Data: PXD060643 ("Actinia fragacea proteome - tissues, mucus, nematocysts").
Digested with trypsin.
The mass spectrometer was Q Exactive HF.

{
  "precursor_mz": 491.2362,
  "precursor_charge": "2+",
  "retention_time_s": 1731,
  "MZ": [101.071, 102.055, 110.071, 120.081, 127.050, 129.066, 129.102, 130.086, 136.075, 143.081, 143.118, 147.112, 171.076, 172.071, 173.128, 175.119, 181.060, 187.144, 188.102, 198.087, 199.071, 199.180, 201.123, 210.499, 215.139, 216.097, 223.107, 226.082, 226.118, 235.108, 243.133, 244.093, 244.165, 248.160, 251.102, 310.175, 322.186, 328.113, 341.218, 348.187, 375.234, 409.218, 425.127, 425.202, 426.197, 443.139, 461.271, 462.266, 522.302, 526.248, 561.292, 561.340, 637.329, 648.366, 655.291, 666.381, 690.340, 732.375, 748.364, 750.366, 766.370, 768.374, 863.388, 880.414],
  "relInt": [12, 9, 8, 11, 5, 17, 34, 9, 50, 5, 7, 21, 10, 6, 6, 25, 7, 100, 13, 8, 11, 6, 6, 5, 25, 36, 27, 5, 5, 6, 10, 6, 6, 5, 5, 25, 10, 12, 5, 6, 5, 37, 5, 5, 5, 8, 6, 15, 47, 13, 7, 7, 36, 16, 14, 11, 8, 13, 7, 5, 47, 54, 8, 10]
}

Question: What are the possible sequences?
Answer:
1) TNEDLSFR: 99%

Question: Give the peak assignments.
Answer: 522.302 = y4 | 766.370 = y6 | 409.218 = y3 | 216.097 = b2 | 637.329 = y5 | 175.119 = y1 | 188.102 = a2 | 328.113 = b3-NH3 | 199.071 = b2-NH3 | 120.081 = immonium F | 322.186 = y2 | 880.414 = y7 | 102.055 = immonium E | 863.388 = y7-NH3 | 198.087 = b2-H2O | 443.139 = b4-NH3 | 748.364 = y6-H2O

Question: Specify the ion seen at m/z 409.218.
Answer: You are looking at y3 at m/z 409.218, which corresponds to the last 3 residues (SFR), charge 1+.

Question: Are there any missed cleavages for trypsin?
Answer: No missed sites.

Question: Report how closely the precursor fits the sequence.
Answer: The error is +1.6 ppm, given a calculated m/z of 491.2354.

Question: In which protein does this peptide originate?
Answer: Tyrosine-protein kinase (LOC116293579, A0A6P8HPA2, Actinia tenebrosa), residues 92 to 99.